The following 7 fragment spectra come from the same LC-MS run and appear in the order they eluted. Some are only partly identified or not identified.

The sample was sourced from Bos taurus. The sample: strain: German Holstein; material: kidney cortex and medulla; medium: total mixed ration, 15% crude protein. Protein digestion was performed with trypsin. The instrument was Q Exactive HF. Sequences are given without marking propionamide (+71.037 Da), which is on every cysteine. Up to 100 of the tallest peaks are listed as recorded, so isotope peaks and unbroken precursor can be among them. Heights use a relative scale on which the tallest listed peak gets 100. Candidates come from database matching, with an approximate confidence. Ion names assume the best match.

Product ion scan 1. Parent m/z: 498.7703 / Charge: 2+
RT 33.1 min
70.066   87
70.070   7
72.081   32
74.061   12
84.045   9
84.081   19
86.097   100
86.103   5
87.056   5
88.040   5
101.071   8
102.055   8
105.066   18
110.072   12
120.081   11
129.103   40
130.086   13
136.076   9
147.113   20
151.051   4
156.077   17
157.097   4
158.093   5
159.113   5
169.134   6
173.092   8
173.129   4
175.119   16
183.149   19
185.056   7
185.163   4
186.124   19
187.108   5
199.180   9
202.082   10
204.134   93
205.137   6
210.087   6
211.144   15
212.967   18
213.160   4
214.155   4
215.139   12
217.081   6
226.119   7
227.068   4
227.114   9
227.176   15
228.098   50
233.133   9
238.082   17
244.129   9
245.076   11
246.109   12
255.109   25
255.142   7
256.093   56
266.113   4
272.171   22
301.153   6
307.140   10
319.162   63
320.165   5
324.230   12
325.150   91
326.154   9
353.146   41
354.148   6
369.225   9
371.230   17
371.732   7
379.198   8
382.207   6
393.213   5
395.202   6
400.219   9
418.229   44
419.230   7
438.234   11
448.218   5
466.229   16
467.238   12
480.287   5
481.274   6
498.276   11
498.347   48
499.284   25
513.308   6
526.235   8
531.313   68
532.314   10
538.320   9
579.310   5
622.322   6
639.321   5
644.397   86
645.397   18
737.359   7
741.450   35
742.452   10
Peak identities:
y1 +K	147.11
y2 +G	204.13
y3 +D	319.16
y4 +V	418.23
y5 +L	531.31
y6 +I	644.40
y7 +P	741.45
y7^2	371.23
b2 +SN(-nh3)	185.06
b3 +A	256.09
b4 +P	353.15
b5 +I	466.23
b6 +L	579.31
y1-18	129.10
y1-17	130.09
y2-18	186.12
y2-17	187.11
y3-18	301.15
y4-18	400.22
y5-18	513.31
b3-18	238.08
b5-18	448.22
a3	228.10
a4	325.15
a5	438.23
int(PI-28)	183.15
int(LV-28)	185.16
int(IL-28)	199.18
int(PI)	211.14
int(LV)	213.16
int(IL)	227.18
int(N(-nh3)AP)	266.11
int(PIL)	324.23
int(N(-nh3)API)	379.20
int(PILVD)	538.32
Imm-P	70.07
Imm-V	72.08
Imm-K-17	84.08
Imm-L/I	86.10
Imm-D	88.04
y2 M+1	205.14
y3 M+1	320.17
a4 M+1	326.15
b4 M+1	354.15
y7^2 M+1	371.73
y4 M+1	419.23
y5 M+1	532.31
y6 M+1	645.40
y7 M+1	742.45
Possible peptides:
1. SN(-nh3)APILVDGK (confidence 0.65)

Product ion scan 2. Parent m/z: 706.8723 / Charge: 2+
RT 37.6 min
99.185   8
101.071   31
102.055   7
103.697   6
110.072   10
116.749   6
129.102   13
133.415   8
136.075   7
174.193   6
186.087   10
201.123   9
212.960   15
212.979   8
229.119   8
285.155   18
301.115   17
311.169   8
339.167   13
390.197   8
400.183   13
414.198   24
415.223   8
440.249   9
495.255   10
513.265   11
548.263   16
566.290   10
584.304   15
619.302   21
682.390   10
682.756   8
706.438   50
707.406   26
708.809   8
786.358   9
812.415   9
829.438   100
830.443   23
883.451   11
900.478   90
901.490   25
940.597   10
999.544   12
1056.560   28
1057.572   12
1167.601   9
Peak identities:
y3 +NKE	390.20
y5 +GT	548.26
y6 +A	619.30
y8 +PL	829.44
y8^2	415.22
y9 +A	900.48
y10 +V	999.54
y11 +G	1056.56
b2 +LD	229.12
b4 +QG	414.20
b5 +V	513.27
b6 +A	584.30
y8-17	812.42
y9-17	883.45
y12-17	1167.60
b3-18	339.17
b5-18	495.26
b6-18	566.29
a2	201.12
int(QG)	186.09
int(QGV)	285.16
int(DQG)	301.12
int(DQGV)	400.18
int(PLAGT)	440.25
Imm-Q	101.07
Imm-E	102.06
y8 M+1	830.44
y11 M+1	1057.57
Possible peptides:
1. LDQGVAPLAGTNKE (confidence 0.99)

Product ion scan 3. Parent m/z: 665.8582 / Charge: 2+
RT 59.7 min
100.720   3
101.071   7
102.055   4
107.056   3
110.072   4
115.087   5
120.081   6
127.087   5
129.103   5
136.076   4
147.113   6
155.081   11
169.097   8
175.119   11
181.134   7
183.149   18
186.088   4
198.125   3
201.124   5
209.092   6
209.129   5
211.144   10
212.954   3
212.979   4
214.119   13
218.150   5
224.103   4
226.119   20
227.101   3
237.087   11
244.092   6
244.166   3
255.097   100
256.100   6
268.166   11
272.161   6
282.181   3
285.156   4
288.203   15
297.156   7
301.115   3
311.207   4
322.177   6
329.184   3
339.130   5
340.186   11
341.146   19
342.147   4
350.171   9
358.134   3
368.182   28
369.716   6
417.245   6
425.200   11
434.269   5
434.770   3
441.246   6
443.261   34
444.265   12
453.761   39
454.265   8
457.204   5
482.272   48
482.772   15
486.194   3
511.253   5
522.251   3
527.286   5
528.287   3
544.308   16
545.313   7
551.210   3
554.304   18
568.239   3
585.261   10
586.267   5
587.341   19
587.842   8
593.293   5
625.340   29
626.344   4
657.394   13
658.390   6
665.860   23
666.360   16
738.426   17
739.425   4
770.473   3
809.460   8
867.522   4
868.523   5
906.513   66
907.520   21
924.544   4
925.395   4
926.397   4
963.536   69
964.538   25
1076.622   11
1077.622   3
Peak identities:
y1 +R	175.12
y2 +L	288.20
y3 +E	417.25
y4 +H	554.30
y5 +A	625.34
y6 +L	738.43
y6^2	369.72
y7 +A	809.46
y8 +P	906.51
y8^2	453.76
y9 +G	963.54
y9^2	482.27
y10 +L	1076.62
y11^2 +P	587.34
b2 +(fo)-EP	255.10
b3 +L	368.18
b4 +G	425.20
b5 +P	522.25
b6 +A	593.29
b2-18	237.09
b3-18	350.17
a2	227.10
a3	340.19
prec^2	665.86
int(GP-28)	127.09
int(GP)	155.08
int(PA)	169.10
int(PL-28)	183.15
int(PL)	211.14
int(GPA)	226.12
int(PLG)	268.17
int(PAL)	282.18
Imm-E	102.06
Imm-H	110.07
b2 M+1	256.10
y8^2 M+1	454.27
y9^2 M+1	482.77
y11^2 M+1	587.84
y5 M+1	626.34
prec^2 M+1	666.36
y6 M+1	739.43
y8 M+1	907.52
y9 M+1	964.54
y10 M+1	1077.62
Possible peptides:
1. (fo)-EPLGPALAHELR (confidence 0.85)

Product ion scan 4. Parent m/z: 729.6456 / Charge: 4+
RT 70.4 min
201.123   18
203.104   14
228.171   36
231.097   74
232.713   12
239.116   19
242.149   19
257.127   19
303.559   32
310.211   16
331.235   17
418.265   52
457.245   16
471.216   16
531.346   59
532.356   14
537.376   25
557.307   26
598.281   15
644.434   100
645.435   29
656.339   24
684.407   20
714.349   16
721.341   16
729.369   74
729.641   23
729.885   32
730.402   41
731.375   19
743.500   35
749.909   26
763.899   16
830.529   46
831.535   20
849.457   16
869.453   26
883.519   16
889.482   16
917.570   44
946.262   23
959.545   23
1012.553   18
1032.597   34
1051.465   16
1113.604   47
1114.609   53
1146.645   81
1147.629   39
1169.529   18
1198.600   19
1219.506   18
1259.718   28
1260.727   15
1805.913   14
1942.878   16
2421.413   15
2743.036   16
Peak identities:
y3 +ALK	331.24
y4 +S	418.27
y5 +I	531.35
y6 +I	644.43
y7 +V	743.50
y8 +S	830.53
y9 +S	917.57
y10 +D	1032.60
y11 +N	1146.65
y12 +L	1259.72
b2 +KV	228.17
b5 +PIV	537.38
b6 +M(ox)	684.41
b8 +AQ	883.52
b9 +E	1012.55
b11 +GE	1198.60
b14^2 +SLQ	763.90
y4-17^2	201.12
y14-17^2	749.91
int(LQ)	242.15
int(QQ)	257.13
int(VPI)	310.21
int(PIVM(ox))	457.25
y6 M+1	645.44
y8 M+1	831.54
y12 M+1	1260.73
Possible peptides:
1. KVPIVM(ox)AQEGESLQQLNDSSVIISALK isolated at M+2 (confidence 0.95)

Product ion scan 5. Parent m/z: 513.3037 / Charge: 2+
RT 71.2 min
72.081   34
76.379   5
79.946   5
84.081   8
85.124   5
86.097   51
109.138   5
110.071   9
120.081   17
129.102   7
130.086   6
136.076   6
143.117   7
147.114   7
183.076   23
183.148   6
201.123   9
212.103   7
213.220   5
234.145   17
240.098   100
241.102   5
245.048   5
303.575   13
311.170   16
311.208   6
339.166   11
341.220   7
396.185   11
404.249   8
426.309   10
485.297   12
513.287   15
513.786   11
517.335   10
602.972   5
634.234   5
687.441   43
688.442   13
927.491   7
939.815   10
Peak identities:
y1 +K	147.11
y2 +S	234.15
y4 +GI	404.25
y5 +L	517.34
y7 +GL	687.44
b2 +(fo)-GP	183.08
b3 +G	240.10
b4 +V	339.17
b5 +G	396.19
y1-18	129.10
y1-17	130.09
a3	212.10
a4	311.17
int(IS)	201.12
int(GLLG)	341.22
Imm-V	72.08
Imm-K-17	84.08
Imm-L/I	86.10
b3 M+1	241.10
y7 M+1	688.44
Possible peptides:
1. (fo)-GPGVGLLGISK (confidence 0.90)

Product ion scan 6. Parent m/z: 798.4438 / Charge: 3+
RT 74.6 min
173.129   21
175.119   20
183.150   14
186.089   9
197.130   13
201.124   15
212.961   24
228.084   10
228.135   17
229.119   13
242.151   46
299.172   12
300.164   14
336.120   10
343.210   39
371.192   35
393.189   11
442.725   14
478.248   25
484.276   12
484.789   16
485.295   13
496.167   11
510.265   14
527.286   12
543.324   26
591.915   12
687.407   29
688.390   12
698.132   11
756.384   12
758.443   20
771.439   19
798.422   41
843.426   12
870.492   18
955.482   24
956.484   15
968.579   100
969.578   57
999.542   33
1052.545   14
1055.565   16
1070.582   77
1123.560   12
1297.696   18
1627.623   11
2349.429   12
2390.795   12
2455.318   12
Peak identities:
y6	687.41
y7 +A	758.44
y9 +PL	968.58
y9^2	484.79
b2 +IQ	242.15
b3 +E	371.19
b4 +L	484.28
b7 +SGQ	756.38
b9 +QA	955.48
int(QAV)	299.17
y9^2 M+1	485.30
b9 M+1	956.48
y9 M+1	969.58
Possible peptides:
1. IQELSGQQAVQLEPLAGELQLK isolated at M+1 (confidence 0.90)

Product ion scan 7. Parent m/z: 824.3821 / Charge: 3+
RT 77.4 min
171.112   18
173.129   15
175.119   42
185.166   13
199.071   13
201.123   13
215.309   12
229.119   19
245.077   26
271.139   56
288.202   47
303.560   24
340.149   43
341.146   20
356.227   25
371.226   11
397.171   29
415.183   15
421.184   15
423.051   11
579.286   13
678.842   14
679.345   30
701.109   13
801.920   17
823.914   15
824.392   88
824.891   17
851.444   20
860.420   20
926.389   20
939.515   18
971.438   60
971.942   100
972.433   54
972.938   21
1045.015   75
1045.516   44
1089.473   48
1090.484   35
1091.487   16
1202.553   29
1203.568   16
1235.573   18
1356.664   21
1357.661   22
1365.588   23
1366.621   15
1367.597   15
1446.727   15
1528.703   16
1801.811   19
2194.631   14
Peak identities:
y1 +R	175.12
y3 +MD	421.18
y7	926.39
y8 +Y	1089.47
y9 +I	1202.55
y10 +Y	1365.59
y11 +Y	1528.70
y15^2	971.44
b2 +ED	245.08
b4 +LG	415.18
b3-18	340.15
b4-18	397.17
y15^2 M+1	971.94
y8 M+1	1090.48
y8 M+2	1091.49
Possible peptides:
1. EDLGLPTTNYYIYFDKDMDR isolated at M+2 (confidence 0.98)